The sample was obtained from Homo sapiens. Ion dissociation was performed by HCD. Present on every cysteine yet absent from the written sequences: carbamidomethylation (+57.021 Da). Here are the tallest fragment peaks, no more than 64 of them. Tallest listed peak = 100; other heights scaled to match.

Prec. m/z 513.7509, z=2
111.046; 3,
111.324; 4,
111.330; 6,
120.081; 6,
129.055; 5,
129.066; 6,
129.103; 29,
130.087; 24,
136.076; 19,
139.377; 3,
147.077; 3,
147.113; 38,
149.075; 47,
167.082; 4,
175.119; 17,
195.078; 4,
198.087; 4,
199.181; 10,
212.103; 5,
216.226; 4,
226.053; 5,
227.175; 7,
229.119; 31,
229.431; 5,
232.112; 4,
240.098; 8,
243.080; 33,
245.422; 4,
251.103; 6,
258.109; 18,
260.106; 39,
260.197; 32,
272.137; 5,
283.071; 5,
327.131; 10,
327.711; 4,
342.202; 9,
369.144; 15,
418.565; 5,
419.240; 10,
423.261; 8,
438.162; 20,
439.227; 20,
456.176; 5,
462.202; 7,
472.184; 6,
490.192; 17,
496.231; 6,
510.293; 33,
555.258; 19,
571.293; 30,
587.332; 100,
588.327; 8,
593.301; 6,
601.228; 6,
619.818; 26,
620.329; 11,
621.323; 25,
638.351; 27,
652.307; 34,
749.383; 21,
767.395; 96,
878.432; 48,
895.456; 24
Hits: {"MQEQSYLK": "almost certain, 99%"}
Theoretical neutral mass: 1025.4852 Da; Source protein: Protein ITPRID2 (ITPRID2, P28290); Location: 1075-1082; Order not fixed by the main ion series: none
Interpreted peaks:
111.046; 3 none,
111.324; 4 none,
111.330; 6 none,
120.081; 6 none,
129.055; 5 none,
129.066; 6 none,
129.103; 29 y1-H2O,
130.087; 24 y1-NH3,
136.076; 19 Y immonium,
139.377; 3 none,
147.077; 3 none,
147.113; 38 y1,
149.075; 47 none,
167.082; 4 none,
175.119; 17 none,
195.078; 4 none,
198.087; 4 none,
199.181; 10 none,
212.103; 5 none,
216.226; 4 none,
226.053; 5 none,
227.175; 7 none,
229.119; 31 none,
229.431; 5 none,
232.112; 4 a2,
240.098; 8 int QE-H2O,
243.080; 33 b2-NH3,
245.422; 4 none,
251.103; 6 int SY,
258.109; 18 int QE,
260.106; 39 b2,
260.197; 32 y2,
272.137; 5 none,
283.071; 5 none,
327.131; 10 none,
327.711; 4 none,
342.202; 9 none,
369.144; 15 none,
418.565; 5 none,
419.240; 10 none,
423.261; 8 y3,
438.162; 20 none,
439.227; 20 y7-H2O++,
456.176; 5 none,
462.202; 7 none,
472.184; 6 none,
490.192; 17 none,
496.231; 6 none,
510.293; 33 y4,
555.258; 19 none,
571.293; 30 none,
587.332; 100 none,
588.327; 8 none,
593.301; 6 none,
601.228; 6 none,
619.818; 26 none,
620.329; 11 none,
621.323; 25 y5-NH3,
638.351; 27 y5,
652.307; 34 none,
749.383; 21 y6-H2O,
767.395; 96 y6,
878.432; 48 y7-NH3,
895.456; 24 y7